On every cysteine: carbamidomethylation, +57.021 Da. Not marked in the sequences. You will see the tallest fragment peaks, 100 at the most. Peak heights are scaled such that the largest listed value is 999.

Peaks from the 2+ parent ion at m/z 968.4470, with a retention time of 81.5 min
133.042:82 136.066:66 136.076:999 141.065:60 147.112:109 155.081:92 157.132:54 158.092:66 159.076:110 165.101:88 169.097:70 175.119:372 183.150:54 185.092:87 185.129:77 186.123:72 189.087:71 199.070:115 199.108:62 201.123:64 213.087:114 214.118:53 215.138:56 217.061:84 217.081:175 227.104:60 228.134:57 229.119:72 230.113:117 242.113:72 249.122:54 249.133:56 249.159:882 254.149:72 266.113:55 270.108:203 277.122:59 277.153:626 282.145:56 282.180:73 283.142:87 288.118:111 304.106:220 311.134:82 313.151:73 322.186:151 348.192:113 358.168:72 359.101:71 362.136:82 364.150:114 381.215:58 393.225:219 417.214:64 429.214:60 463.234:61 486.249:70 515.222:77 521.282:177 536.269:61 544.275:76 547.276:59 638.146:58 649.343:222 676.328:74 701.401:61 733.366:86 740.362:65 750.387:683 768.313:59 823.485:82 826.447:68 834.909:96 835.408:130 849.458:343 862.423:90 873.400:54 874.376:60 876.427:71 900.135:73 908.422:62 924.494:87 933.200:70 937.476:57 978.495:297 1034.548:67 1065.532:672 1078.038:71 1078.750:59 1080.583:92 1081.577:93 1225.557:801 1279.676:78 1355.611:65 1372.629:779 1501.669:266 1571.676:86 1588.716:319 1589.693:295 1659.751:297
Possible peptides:
- YLASEFCSEVTQQAFR 99%
Formula: C85H126N22O28S
Monoisotopic mass: 1934.8833 Da
Mass error: -2.0 ppm
Source protein: Acyl-CoA dehydrogenase (MSMEI_2156, I7G5Z0)
Residues: 335-350
Organism: Mycolicibacterium smegmatis
Observed mass: 1934.879 Da
Stretches of unproven order: Y1-L2
Fragment matches: 175.119 (y1), 322.186 (y2), 393.225 (y3), 521.282 (y4), 649.343 (y5), 750.387 (y6), 849.458 (y7), 978.495 (y8), 1065.532 (y9), 1225.557 (y10), 1372.629 (y11), 1501.669 (y12), 1588.716 (y13), 1659.751 (y14), 277.153 (b2), 348.192 (b3), 158.092 (y1-NH3), 733.366 (y6-NH3), 1355.611 (y11-NH3), 1571.676 (y13-NH3), 417.214 (b4-H2O), 249.159 (a2), 141.065 (int(AS-H2O)), 157.132 (int(LA-CO)), 159.076 (int(AS)), 185.129 (int(LA)), 189.087 (int(SE-CO)), 199.070 (int(SE-H2O)), 201.123 (int(VT)), 217.081 (int(SE)), 229.119 (int(EV)), 230.113 (int(TQ)), 270.108 (int(ASE-H2O)), 288.118 (int(ASE)), 364.150 (int(SEF)), 133.042 (immonium C(cam)), 136.076 (immonium Y)

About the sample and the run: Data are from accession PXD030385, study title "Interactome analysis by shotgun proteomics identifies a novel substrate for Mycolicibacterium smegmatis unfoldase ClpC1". Species of origin: Mycolicibacterium smegmatis MC2 155. Sample conditions: strain: MC2155; treatment: anti-FLAG co-immunoprecipitation. Protein digestion was performed with trypsin. These spectra were measured on Q Exactive.